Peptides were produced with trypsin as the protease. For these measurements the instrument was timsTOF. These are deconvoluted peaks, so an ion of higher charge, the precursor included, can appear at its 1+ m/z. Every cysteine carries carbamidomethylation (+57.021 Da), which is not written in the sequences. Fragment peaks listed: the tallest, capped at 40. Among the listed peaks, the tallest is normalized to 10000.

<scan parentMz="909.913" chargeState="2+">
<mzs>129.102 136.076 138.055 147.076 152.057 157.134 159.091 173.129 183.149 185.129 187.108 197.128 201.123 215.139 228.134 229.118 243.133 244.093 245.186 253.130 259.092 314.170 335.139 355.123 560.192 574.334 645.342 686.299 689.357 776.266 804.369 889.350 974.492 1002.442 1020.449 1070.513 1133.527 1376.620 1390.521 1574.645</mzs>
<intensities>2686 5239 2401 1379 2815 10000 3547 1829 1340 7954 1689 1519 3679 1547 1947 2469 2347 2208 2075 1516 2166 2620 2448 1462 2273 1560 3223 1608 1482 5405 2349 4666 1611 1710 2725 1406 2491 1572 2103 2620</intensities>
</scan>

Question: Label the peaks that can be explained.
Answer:
a2	157.134
b2	185.129
y2	245.186
b3	314.170
internal HCFD	560.192
b6	686.299
y6	804.369
y8-H2O	1002.442
y8	1020.449
y9	1133.527
y11	1376.620
b13	1574.645

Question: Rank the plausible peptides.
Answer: ALEENEISEHCFDLI [confident]

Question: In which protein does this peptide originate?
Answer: Coatomer subunit delta (Arcn1, Q5XJY5), residues 96 to 110.

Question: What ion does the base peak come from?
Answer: What appears at m/z 157.134 is a2, namely the first 2 residues (AL), charge 1+, minus CO.